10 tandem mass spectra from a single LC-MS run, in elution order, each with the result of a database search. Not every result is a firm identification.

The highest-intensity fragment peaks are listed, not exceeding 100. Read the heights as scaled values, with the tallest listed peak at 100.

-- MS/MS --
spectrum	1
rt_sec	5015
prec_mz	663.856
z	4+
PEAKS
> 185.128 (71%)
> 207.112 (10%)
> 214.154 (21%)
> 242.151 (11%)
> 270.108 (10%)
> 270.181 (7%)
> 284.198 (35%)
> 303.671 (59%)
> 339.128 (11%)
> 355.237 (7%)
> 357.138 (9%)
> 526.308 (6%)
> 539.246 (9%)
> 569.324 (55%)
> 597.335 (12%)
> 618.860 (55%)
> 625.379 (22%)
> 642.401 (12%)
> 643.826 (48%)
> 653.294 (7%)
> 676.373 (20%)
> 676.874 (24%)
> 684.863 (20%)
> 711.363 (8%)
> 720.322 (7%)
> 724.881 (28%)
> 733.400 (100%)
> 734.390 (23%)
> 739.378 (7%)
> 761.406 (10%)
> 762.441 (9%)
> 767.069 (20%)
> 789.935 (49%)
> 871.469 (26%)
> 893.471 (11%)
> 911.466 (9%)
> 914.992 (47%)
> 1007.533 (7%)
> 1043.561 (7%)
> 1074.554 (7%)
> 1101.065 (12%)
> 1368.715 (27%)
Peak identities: -
What it could be: unassigned

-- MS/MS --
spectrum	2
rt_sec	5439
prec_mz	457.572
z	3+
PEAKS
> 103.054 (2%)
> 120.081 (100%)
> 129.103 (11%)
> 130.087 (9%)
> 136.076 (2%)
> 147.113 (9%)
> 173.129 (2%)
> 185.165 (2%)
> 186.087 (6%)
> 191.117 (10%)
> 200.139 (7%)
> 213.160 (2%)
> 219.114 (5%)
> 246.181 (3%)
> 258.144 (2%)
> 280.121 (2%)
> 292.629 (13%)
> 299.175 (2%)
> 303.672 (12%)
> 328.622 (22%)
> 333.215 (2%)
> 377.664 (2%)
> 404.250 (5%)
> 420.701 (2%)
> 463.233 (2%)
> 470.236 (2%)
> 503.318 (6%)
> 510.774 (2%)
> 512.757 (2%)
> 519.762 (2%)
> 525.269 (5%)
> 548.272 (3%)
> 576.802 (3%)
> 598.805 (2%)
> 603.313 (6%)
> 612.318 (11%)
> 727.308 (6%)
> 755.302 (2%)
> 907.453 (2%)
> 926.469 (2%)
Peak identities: -
What it could be: unidentified

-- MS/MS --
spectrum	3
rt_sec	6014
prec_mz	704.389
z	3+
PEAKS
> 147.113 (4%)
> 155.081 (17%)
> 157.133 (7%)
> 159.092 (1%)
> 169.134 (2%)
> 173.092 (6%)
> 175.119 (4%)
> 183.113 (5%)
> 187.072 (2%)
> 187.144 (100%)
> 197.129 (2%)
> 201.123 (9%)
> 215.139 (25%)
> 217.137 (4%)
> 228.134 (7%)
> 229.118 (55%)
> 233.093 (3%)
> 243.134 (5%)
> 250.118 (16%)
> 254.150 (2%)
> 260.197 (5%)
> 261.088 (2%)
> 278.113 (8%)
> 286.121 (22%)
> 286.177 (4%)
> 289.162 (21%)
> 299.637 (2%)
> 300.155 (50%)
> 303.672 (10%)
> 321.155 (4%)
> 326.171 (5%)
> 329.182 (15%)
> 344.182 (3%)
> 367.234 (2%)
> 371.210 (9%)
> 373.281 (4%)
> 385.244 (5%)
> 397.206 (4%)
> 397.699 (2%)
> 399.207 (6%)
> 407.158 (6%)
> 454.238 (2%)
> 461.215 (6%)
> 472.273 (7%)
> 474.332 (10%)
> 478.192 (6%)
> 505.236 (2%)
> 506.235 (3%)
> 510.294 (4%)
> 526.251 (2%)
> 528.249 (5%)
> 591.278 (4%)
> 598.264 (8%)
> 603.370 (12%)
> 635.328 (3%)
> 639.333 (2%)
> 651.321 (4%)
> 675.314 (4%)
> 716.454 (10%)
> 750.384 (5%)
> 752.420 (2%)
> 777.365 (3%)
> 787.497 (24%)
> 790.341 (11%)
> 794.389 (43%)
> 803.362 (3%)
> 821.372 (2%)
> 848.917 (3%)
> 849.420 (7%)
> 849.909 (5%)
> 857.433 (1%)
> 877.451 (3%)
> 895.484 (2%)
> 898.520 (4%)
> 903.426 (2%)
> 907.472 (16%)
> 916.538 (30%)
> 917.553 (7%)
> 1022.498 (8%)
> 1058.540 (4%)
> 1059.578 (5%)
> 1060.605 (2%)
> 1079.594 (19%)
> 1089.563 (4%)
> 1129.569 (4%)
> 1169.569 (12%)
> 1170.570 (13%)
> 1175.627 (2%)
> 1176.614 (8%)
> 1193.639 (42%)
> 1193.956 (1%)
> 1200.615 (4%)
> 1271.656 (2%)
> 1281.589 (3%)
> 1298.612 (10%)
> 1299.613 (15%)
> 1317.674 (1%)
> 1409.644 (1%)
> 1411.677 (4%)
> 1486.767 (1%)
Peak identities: -
What it could be: unidentified
A peptide near this m/z would explain some peaks: TINYEAIETLLK, charge 2, m/z 704.39; its peaks: 147.113 = y1, 215.139 = b2, 260.197 = y2, 329.182 = b3, 373.281 = y3, 474.332 = y4, 603.370 = y5, 716.454 = y6, 787.497 = y7, 916.538 = y8, 1079.594 = y9, 1193.639 = y10

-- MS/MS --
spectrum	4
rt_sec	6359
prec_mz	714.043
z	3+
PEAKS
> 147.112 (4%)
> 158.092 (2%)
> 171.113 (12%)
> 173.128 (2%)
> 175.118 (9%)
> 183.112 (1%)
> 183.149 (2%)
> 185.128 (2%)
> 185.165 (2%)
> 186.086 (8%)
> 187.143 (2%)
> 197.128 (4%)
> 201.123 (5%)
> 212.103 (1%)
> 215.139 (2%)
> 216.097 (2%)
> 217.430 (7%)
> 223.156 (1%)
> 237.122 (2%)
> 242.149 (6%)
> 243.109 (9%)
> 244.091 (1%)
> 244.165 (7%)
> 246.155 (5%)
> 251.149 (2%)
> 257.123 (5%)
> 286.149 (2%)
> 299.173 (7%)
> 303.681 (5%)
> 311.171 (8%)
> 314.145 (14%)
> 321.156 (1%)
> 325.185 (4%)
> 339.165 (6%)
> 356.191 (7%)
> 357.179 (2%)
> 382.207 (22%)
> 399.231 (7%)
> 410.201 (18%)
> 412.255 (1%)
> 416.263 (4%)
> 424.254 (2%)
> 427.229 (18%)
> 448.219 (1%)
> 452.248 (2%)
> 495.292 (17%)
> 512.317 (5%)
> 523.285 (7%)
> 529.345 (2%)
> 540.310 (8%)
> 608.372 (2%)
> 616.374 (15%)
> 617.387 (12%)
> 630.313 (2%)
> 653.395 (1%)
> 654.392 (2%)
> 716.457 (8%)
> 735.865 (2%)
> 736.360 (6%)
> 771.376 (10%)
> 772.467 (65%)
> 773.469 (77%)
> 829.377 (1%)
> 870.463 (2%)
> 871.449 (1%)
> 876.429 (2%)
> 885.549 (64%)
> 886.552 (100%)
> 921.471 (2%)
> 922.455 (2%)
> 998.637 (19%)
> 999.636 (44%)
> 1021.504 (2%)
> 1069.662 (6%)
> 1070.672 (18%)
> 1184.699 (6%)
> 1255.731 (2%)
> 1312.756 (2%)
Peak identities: -
What it could be: unknown
A peptide near this m/z would explain some peaks: LGANAILGVSIAVAR, charge 2, m/z 712.93; its peaks: 171.113 = b2, 175.118 = y1, 242.149 = b3, 246.155 = y2, 356.191 = b4, 416.263 = y4, 427.229 = b5, 529.345 = y5, 540.310 = b6, 616.374 = y6, 653.395 = b7, 772.467 = y8, 885.549 = y9, 998.637 = y10

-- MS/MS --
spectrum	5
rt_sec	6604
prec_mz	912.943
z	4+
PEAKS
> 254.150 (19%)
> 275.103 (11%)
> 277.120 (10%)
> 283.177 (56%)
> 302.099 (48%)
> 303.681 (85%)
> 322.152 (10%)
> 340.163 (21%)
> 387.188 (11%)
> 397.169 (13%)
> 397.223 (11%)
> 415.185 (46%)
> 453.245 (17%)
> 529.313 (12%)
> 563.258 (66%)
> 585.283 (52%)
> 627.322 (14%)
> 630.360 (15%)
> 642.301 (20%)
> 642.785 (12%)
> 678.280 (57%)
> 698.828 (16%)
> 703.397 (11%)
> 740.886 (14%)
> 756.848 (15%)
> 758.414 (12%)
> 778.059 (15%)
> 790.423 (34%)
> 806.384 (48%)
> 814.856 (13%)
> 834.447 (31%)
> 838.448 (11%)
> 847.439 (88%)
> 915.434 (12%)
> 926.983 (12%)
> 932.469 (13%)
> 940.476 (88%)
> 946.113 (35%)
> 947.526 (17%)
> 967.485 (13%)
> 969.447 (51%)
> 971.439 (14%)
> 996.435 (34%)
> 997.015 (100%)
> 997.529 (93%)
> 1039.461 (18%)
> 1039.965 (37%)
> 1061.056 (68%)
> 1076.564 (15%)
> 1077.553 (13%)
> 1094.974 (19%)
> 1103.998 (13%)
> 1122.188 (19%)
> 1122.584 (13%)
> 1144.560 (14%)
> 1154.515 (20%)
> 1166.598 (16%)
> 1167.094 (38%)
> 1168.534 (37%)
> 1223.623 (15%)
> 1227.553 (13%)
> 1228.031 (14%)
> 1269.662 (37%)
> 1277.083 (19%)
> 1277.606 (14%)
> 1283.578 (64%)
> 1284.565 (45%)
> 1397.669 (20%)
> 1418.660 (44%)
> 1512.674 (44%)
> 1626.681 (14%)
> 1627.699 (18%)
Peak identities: -
What it could be: not identified

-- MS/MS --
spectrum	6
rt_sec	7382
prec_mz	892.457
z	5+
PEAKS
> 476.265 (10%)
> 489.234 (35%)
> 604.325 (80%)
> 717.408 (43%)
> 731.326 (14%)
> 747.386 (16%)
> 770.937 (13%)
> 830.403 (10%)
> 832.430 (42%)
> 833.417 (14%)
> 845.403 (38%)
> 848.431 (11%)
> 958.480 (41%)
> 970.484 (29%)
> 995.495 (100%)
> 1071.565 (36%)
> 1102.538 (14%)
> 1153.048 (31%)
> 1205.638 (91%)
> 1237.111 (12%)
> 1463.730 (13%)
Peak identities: -
What it could be: unknown

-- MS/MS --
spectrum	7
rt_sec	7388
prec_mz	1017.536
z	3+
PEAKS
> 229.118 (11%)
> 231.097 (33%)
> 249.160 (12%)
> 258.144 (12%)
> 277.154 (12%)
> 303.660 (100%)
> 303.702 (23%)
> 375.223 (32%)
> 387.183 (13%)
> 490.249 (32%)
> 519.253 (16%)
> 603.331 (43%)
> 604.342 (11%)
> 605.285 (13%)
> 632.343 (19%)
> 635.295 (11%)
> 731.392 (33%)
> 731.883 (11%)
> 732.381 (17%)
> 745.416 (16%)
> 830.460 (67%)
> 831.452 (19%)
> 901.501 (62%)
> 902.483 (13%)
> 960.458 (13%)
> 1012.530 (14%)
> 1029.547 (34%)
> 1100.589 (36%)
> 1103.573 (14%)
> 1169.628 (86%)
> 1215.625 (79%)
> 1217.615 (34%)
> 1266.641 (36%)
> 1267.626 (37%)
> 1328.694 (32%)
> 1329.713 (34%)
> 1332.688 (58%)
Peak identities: -
What it could be: none found

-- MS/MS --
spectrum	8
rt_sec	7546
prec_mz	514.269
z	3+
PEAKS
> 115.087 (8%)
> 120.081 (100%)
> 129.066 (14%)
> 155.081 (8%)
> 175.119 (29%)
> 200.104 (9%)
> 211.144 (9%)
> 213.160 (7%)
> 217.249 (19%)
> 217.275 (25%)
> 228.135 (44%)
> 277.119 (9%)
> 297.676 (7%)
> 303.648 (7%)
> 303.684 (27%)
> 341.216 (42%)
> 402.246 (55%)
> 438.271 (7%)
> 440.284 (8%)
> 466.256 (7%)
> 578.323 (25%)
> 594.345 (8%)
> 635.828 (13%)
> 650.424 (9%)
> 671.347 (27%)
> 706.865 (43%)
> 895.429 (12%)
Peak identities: 175.119 = y1 +R, 706.865 = y11^2, 228.135 = b2 +QV
What it could be:
1. QVRNM[+15.9949]TLSYKER [0.30]

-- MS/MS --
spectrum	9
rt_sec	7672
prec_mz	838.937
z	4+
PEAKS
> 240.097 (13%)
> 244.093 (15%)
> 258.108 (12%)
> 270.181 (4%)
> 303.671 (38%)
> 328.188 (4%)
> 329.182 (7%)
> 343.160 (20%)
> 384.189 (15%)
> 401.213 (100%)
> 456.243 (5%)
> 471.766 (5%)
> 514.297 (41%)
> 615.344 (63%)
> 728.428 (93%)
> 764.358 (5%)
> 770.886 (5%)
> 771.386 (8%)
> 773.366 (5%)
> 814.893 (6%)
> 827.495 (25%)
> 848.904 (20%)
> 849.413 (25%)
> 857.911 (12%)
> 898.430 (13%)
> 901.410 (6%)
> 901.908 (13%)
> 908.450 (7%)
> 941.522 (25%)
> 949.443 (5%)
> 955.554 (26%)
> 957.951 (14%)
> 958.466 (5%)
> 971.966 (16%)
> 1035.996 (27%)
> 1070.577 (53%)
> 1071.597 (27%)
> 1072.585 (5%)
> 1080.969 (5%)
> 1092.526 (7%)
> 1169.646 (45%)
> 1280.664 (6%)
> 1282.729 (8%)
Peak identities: -
What it could be: unassigned

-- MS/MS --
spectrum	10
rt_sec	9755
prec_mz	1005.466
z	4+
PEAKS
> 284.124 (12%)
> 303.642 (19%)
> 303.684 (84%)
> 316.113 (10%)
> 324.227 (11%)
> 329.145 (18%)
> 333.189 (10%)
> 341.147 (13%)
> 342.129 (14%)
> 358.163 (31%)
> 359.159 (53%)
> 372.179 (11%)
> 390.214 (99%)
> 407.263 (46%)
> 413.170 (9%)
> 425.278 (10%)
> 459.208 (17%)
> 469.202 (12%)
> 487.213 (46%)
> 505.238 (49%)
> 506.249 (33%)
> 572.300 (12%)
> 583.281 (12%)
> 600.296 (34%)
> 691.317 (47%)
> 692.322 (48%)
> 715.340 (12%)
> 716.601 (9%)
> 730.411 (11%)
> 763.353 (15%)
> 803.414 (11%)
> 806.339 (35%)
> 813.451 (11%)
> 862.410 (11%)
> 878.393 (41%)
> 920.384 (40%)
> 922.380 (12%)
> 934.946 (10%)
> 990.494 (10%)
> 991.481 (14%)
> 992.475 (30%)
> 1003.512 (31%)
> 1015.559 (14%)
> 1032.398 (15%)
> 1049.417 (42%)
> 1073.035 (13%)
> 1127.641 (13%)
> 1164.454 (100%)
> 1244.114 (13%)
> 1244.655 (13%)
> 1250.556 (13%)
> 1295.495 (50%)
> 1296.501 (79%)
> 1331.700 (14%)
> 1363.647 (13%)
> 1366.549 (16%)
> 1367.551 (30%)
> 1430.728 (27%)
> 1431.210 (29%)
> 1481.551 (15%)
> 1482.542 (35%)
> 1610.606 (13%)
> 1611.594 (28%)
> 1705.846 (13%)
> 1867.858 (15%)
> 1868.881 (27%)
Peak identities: -
What it could be: unknown
A peptide near this m/z would explain some peaks: SAAEQIDYIEELVNKYPIITIEDAMDENDWDGWK, charge 4, m/z 1004.22; its peaks: 359.159 = b4, 390.214 = y3, 487.213 = b5, 505.238 = y4, 600.296 = b6, 691.317 = y5, 878.393 = b8, 920.384 = y7, 1164.454 = y9, 1295.495 = y10, 1610.606 = y13

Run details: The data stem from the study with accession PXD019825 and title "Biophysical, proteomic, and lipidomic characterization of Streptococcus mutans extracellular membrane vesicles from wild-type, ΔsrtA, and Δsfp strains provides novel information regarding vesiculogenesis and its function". Species sampled: Streptococcus mutans serotype C. Conditions of this sample: material: cytoplasmic membrane; medium: Terleckyj defined medium; genotype: wild type. Protease: trypsin. Tandem mass spectra were obtained on Q Exactive HF.